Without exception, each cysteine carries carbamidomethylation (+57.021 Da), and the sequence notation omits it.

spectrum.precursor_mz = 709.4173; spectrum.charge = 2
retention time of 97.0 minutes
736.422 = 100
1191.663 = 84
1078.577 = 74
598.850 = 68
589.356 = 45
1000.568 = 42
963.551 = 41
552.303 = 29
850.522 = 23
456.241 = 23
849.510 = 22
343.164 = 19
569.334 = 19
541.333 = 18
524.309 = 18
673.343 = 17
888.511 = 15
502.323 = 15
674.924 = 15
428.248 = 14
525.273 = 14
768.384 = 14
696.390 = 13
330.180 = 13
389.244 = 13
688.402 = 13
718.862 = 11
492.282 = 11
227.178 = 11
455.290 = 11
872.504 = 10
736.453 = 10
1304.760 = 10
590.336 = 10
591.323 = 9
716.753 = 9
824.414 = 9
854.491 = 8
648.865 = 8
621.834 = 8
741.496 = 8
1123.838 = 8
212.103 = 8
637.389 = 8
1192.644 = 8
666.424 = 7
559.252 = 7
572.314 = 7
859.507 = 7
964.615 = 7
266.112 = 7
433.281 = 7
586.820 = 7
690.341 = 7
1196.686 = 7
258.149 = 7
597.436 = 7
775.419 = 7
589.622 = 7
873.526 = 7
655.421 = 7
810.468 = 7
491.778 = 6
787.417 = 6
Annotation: y6 736.422; y10 1191.663; y9 1078.577; y5 589.356; y8 963.551; b5-NH3 552.303; y7 849.510; internal LDN 343.164; b5 569.334; a5 541.333; y4 502.323; y3 389.244; b2 227.178; b4 455.290; y11 1304.760; y2-H2O 258.149
Peptide: LLLDNIFSILEK
Confidence: 50%
Other possibilities: ILLDNIFSILEK, probability 50%
Leucine and isoleucine cannot be told apart here.

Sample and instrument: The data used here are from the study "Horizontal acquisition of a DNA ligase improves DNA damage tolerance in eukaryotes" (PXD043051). Sample organism: Adineta vaga. The sample: material: whole animal soluble protein extract. Protein cleavage by trypsin. Data were collected on timsTOF Pro.